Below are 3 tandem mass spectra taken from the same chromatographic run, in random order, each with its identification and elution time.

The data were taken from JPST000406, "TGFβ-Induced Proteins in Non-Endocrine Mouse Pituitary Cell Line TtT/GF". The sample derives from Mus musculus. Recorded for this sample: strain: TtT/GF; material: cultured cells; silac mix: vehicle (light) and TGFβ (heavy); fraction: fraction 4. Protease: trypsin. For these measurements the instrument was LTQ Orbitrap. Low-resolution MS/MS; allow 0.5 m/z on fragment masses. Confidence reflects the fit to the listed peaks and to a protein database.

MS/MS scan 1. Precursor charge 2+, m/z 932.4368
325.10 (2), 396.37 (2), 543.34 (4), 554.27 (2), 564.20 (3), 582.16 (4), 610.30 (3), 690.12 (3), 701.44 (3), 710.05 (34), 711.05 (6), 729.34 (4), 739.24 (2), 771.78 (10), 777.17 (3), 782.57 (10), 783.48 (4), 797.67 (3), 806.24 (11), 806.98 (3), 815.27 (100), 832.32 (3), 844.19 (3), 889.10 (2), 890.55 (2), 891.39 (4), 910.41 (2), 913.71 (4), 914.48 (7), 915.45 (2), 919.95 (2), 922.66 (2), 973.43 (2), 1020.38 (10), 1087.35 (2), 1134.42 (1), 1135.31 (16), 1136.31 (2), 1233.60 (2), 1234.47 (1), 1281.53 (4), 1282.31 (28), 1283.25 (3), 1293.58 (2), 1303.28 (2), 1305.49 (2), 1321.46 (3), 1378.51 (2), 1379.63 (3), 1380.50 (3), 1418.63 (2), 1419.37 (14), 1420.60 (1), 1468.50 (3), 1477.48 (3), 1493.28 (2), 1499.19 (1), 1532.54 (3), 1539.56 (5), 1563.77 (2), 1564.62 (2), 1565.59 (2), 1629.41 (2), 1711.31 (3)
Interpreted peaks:
y3 +GDK[Label:13C(6)]	325.10
y5 +FA	543.34
y6 +F	690.12
y7 +S	777.17
y8 +N	891.39
y9 +E	1020.38
y10 +D	1135.31
y11 +F	1282.31
y12 +H	1419.37
y12++	710.05
y13 +L	1532.54
y14++ +P	815.27
b5	582.16
b6 +F	729.34
b7 +D	844.19
b8 +E	973.43
b9 +N	1087.35
b11 +SF	1321.46
b12 +F	1468.50
b13 +A	1539.56
y14-H2O++	806.24
b5-H2O	564.20
y10 M+1	1136.31
y11 M+1	1283.25
Putative IDs:
* SFPLHFDENSFFAGDK[Label:13C(6)] [99%]
Elution time: 77.8 minutes

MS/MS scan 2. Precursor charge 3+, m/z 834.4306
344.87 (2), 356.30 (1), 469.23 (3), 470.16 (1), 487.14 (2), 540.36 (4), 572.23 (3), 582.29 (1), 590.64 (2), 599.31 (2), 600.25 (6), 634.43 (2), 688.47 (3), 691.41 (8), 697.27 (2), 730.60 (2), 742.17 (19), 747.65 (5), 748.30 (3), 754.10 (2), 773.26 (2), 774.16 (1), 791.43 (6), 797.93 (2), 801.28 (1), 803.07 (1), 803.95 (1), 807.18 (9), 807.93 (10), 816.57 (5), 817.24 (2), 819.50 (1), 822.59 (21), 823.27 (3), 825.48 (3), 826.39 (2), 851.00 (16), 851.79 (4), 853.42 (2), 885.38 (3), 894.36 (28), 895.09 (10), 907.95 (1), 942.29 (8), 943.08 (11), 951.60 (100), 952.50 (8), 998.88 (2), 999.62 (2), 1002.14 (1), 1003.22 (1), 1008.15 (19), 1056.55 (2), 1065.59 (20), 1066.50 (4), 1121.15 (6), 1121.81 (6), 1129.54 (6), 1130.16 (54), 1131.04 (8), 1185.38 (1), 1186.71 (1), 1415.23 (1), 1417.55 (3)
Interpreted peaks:
y6	688.47
y10++	540.36
y13++ +NST	691.41
y14++ +T	742.17
y15++ +M	807.93
y16++ +S	851.00
y17++ +S	894.36
y18++ +N	951.60
y19++ +I	1008.15
y20++ +D	1065.59
y21++ +E	1130.16
b4	487.14
b5 +I	600.25
y20-H2O++	1056.55
y21-H2O++	1121.15
b16-H2O++	817.24
a5	572.23
Putative IDs:
* LEEDINSSMTNSTAASR[Label:13C(6)]PPVTLR[Label:13C(6)] [99%]
Elution time: 62.7 minutes

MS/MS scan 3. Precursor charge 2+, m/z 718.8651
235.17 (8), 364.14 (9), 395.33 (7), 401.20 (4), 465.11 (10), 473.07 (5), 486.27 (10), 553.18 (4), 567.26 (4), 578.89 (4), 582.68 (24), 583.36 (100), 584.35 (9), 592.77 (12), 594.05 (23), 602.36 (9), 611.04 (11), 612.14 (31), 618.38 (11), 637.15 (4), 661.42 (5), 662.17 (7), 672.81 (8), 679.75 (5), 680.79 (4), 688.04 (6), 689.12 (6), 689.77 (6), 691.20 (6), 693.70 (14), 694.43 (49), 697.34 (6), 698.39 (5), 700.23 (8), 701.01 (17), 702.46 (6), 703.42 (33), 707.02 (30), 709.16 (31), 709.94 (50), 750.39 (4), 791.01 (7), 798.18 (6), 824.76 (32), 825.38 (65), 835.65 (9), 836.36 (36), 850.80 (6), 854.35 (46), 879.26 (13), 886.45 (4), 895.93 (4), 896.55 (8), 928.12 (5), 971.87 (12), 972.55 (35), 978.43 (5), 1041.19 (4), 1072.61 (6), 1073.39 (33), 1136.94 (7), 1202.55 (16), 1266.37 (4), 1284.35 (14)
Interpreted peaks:
y3 +WFK[Label:13C(6)]	486.27
y4 +P	583.36
y6 +LE	825.38
y7 +F	972.55
y8 +T	1073.39
y9 +E	1202.55
b2 +YA	235.17
b3 +E	364.14
b4 +T	465.11
b5 +F	612.14
b7 +LE	854.35
b10 +PWF	1284.35
y9-H2O++	592.77
b5-H2O	594.05
b7-H2O	836.36
b10-H2O	1266.37
a6	697.34
p-H2O++	709.94
y4 M+1	584.35
Putative IDs:
* YAETFLEPWFK[Label:13C(6)] [99%]
Elution time: 87.5 minutes